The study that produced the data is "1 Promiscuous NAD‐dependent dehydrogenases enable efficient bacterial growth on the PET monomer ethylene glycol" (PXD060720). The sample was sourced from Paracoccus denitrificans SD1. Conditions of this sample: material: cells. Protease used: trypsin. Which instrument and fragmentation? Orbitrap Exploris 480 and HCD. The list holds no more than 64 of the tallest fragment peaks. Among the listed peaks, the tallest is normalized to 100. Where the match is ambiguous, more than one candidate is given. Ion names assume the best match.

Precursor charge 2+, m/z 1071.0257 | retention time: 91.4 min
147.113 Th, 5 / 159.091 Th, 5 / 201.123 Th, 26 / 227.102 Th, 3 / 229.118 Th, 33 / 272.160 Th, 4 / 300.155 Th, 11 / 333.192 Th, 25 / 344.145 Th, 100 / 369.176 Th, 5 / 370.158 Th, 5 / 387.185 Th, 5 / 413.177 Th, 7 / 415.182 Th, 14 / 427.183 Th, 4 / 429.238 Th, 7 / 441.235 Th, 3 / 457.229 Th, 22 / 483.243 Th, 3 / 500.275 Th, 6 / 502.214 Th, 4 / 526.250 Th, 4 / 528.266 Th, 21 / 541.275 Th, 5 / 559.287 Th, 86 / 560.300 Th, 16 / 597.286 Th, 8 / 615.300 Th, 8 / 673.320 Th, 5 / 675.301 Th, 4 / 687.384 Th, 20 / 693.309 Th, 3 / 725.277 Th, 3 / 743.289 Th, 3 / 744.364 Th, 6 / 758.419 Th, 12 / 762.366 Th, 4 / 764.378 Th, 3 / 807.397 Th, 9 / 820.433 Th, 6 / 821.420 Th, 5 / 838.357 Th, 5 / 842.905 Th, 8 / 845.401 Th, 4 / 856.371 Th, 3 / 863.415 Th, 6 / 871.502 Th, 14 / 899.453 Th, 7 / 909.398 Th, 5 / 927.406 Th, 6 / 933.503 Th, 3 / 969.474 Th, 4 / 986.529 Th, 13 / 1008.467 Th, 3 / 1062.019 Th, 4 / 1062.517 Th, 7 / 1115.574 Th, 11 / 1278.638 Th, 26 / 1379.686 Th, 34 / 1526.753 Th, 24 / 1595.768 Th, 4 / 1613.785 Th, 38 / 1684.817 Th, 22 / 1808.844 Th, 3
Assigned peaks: {"147.113": "y1", "159.091": "W immonium", "201.123": "a2", "227.102": "int(PE)", "229.118": "b2", "272.160": "int(LAS)", "300.155": "int(DLA)", "333.192": "y2", "344.145": "b3", "387.185": "int(DLAS)", "457.229": "b4", "500.275": "a5", "528.266": "b5", "541.275": "y4-18", "559.287": "y4", "597.286": "b6-18", "615.300": "b6", "687.384": "y5", "758.419": "y6", "762.366": "b7", "807.397": "y13^2+", "845.401": "b8-18", "863.415": "b8", "871.502": "y7", "899.453": "y15^2+", "986.529": "y8", "1008.467": "b9-18", "1062.019": "precursor-18^2+", "1062.517": "precursor-17^2+", "1115.574": "y9", "1278.638": "y10", "1379.686": "y11", "1526.753": "y12", "1595.768": "y13-18", "1613.785": "y13", "1684.817": "y14", "1808.844": "b16"}
ID: DLDLASFTYEDLAKPEWK
ID confidence: 99%
Competing matches: none
Precursor error: +0.2 ppm; Bonds covered: 15 of 17; Source protein: Extracellular solute-binding protein, family 1 (Pden_4447, A1BAG7); Position in protein: 131-148; Species: Paracoccus denitrificans; Neutral mass: 2140.037 Da; Residues the ladder does not order: D1-L2, P15-E16